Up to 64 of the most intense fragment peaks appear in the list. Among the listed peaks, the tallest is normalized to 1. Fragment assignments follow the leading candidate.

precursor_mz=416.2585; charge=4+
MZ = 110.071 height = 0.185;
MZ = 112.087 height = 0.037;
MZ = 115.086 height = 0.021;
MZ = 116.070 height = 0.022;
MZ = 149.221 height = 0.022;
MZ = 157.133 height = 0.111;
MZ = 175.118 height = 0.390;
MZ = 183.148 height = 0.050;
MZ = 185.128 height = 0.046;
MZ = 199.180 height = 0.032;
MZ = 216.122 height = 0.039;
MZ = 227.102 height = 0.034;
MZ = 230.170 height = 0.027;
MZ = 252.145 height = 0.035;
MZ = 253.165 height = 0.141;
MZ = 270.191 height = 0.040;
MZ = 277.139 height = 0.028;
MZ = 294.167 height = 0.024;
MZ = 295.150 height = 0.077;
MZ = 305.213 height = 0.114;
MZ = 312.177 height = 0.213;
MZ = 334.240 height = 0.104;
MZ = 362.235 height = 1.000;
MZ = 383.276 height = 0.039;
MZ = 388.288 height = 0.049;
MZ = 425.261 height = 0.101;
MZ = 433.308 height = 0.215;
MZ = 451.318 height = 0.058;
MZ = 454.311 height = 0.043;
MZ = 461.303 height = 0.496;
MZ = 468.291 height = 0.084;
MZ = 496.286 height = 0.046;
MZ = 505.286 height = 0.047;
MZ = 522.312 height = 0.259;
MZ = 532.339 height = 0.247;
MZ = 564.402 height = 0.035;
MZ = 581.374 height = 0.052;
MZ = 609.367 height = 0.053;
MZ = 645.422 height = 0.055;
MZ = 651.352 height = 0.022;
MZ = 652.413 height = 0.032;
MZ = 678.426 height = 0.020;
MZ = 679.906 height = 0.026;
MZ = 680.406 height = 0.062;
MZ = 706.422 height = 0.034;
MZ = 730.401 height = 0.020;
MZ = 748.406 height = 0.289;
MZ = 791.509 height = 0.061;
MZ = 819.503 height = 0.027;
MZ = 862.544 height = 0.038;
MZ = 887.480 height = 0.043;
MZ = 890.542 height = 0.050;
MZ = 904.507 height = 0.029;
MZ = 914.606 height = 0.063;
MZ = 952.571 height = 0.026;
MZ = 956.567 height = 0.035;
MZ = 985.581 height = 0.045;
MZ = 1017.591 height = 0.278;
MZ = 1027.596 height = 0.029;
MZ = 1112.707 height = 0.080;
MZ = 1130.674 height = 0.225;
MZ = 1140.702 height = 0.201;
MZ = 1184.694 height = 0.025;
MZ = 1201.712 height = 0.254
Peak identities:
m/z 175.118: y1 +R
m/z 312.177: y2 +H
m/z 425.261: y3 +L
m/z 522.312: y4 +P
m/z 651.352: y5 +E
m/z 748.406: y6 +P
m/z 904.507: y7 +R
m/z 1017.591: y8 +L
m/z 1130.674: y9 +L
m/z 1201.712: y10 +A
m/z 362.235: b1 +[TMTpro]-G
m/z 461.303: b2 +V
m/z 532.339: b3 +A
m/z 645.422: b4 +L
m/z 914.606: b6 +LR
m/z 1140.702: b8 +PE
m/z 294.167: y2-H2O
m/z 295.150: y2-NH3
m/z 505.286: y4-NH3
m/z 730.401: y6-H2O
m/z 887.480: y7-NH3
m/z 1184.694: y10-NH3
m/z 334.240: a1
m/z 433.308: a2
m/z 1112.707: a8
m/z 157.133: int AL-CO
m/z 185.128: int AL
m/z 227.102: int PE
m/z 270.191: int LR
m/z 383.276: int LLR
m/z 454.311: int ALLR
m/z 496.286: int LRPE
m/z 110.071: H immonium
m/z 112.087: R-NH3 immonium
m/z 305.213: cleaved tag
Ranking: {"[TMTpro]-GVALLRPEPLHR": "99%"}
PTMs: a TMTpro tag on the N-terminus | Calculated mass: 1661.0061 Da | Error: -0.8 ppm | Bond coverage: 11 of 11 | Protein: Phosphatidylserine lipase ABHD16A (Abhd16a, Q9Z1Q2) | Organism: Mus musculus | Residues the ladder does not order: none

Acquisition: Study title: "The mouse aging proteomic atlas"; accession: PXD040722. organism=Mus musculus. Cleavage enzyme: trypsin. What were the spectra measured on? Orbitrap Fusion Lumos.